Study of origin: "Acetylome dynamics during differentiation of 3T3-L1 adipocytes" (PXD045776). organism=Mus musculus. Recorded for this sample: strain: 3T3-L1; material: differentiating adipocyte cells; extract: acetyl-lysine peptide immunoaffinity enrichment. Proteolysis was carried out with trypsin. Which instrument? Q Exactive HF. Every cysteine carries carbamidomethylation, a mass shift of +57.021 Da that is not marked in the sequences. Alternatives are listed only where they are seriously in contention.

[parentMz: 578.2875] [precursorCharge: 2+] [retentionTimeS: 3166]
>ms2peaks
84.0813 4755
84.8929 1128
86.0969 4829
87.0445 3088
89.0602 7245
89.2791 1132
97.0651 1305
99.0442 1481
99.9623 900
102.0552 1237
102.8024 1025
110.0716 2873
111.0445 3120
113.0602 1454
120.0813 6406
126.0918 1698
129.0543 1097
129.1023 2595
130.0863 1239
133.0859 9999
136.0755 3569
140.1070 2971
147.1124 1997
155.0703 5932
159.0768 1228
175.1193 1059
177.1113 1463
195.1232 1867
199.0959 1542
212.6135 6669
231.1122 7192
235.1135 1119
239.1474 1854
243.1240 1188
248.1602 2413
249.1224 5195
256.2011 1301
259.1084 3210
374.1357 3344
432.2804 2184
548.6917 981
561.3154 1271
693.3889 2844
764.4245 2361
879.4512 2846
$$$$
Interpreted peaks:
147.1124  y1 +K
248.1602  y2 +T
432.2804  y3 +K(+56.03)
693.3889  y5 +NF
764.4245  y6 +A
879.4512  y7 +D
129.1023  y1-H2O
130.0863  y1-NH3
259.1084  b2-H2O
374.1357  b3-H2O
102.0552  a1
249.1224  a2
84.0813  imm(K-NH3)
120.0813  imm(F)
Proposed peptide: EFDANFK(+56.03)TK
Reliability: 0.90
Molecular formula: C53H78N12O17
Share of listed intensity explained: 34%